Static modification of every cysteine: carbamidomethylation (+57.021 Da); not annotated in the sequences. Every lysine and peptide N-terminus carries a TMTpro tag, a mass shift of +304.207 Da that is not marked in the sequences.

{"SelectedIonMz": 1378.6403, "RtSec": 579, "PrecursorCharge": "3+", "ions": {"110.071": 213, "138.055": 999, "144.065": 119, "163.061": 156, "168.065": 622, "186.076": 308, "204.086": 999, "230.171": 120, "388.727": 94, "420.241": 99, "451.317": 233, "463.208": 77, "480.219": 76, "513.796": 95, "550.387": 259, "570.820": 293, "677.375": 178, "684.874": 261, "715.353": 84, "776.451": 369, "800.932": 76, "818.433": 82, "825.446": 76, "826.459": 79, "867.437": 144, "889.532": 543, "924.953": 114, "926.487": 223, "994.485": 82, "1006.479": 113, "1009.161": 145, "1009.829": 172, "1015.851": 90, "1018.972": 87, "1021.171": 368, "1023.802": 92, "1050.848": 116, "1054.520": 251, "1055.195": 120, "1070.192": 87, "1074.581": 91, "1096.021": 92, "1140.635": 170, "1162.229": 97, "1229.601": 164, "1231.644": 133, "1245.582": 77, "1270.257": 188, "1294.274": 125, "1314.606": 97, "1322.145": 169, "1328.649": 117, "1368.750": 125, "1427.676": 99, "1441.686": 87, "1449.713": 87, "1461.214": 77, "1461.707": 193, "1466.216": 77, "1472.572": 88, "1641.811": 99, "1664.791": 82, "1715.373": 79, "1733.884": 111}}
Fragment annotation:
138.06 → ox HexNAc fragment
204.09 → ox HexNAc
168.07 → ox HexNAc-2H2O
889.53 → b6
776.45 → b5
186.08 → ox HexNAc-H2O
570.82 → b8++
684.87 → b10++
550.39 → y2
451.32 → y1
926.49 → y5
110.07 → H immonium
1270.26 → Y4+++
677.38 → b4
1140.64 → b8
867.44 → b13++
1231.64 → y8
1368.75 → b10
144.07 → ox HexNAc fragment
1328.65 → y9-NH3
1733.88 → b13
420.24 → b1
1162.23 → Y2+++
1314.61 → b21++
513.80 → b7++
994.49 → b16-H2O++
825.45 → y4
480.22 → internal HNLD
800.93 → b12-H2O++
Rank 1: DGSIVIHNLDYSDNGTFTCDVK, glycosylated (about 1054 Da of glycan, composition uncertain), taking the precursor as the M+1 isotope peak
Estimated confidence: 90%
Neutral mass: 4132.899 Da

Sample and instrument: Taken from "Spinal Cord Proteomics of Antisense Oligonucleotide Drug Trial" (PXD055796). The sample material stems from Homo sapiens. Conditions of this sample: run type: fraction series; material: spinal cord tissue; extract: high-pH reversed-phase peptide fraction; fraction: 60. The proteins underwent trypsin digestion. For these measurements the instrument was Orbitrap Astral and fragmentation was done by HCD.